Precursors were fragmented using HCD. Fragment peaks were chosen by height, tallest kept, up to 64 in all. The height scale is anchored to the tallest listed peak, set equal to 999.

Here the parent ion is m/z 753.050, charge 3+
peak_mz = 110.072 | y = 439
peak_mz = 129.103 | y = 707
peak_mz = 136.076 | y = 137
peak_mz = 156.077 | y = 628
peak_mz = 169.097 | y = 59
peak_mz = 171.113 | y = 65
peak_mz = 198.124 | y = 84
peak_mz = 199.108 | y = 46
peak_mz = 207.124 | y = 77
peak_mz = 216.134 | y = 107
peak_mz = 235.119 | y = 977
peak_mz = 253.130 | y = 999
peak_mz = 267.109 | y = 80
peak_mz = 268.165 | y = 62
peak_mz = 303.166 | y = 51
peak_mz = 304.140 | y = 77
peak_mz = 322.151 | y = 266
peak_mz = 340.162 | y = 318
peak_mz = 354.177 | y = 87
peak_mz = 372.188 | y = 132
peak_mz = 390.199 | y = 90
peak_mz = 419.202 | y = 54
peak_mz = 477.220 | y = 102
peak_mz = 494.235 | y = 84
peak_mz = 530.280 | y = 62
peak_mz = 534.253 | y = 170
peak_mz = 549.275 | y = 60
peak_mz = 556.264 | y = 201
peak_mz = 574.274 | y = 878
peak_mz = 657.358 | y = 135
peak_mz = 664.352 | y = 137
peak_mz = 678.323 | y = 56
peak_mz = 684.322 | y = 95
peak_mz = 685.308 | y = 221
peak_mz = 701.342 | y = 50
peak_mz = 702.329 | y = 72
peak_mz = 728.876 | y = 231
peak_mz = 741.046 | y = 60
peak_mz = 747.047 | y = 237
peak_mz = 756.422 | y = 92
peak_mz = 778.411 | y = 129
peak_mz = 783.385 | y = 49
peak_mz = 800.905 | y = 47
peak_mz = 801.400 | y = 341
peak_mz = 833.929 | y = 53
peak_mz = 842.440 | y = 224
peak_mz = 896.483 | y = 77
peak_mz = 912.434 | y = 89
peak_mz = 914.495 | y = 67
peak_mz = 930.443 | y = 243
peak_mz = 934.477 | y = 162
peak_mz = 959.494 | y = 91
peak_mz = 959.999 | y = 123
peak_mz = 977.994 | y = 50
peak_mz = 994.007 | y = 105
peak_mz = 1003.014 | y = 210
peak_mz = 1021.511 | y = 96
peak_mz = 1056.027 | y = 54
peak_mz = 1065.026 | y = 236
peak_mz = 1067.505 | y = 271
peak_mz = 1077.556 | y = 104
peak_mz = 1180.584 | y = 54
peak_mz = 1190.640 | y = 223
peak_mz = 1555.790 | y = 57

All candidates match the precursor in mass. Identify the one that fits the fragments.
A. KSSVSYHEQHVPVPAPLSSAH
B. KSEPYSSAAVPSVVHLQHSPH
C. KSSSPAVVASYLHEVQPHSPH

KSSSPAVVASYLHEVQPHSPH (C). Looking at matched b and y ions, we get 7 for A, 9 for B and 30 for C.

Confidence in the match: high, 99%
Labelled peaks: 253.130 [y2+]; 235.119 [y2-H2O+]; 574.274 [y5+]; 156.077 [y1+]; 110.072 [H immonium]; 801.400 [y7+]; 340.162 [y3+]; 1067.505 [y9+]; 322.151 [y3-H2O+]; 930.443 [y8+]; 747.047 [precursor-H2O+++]; 1065.026 [y20++]; 728.876 [b14++]; 842.440 [b16++]; 1190.640 [b12+]; 685.308 [y6-NH3+]; 1003.014 [b19++]; 556.264 [y5-H2O+]; 534.253 [y9++]; 934.477 [y17++]; 136.076 [Y immonium]; 664.352 [b13++]; 657.358 [b7+]; 372.188 [b4-H2O+]; 778.411 [b15++]; 959.999 [b18++ iso1]; 216.134 [b2+]; 994.007 [b19-H2O++]; 1077.556 [b11+]; 477.220 [y4+]; 1021.511 [y19++]; 684.322 [y6-H2O+]; 756.422 [b8+]; 959.494 [b18++]; 390.199 [b4+]; 912.434 [y8-H2O+]; 494.235 [int HEVQ]; 198.124 [b2-H2O+]; 267.109 [int HE]; 896.483 [b10-H2O+]; 702.329 [y6+]; 914.495 [b10+]; 171.113 [int AV]; 530.280 [b11-H2O++]; 268.165 [int PAV]; 169.097 [int PA]; 1056.027 [y20-H2O++]; 1180.584 [y10+]; 419.202 [int PHSP]; 833.929 [b16-NH3++]; 303.166 [b3+]; 977.994 [y18++]; 783.385 [y7-H2O+]; 800.905 [y14++]; 199.108 [b2-NH3+]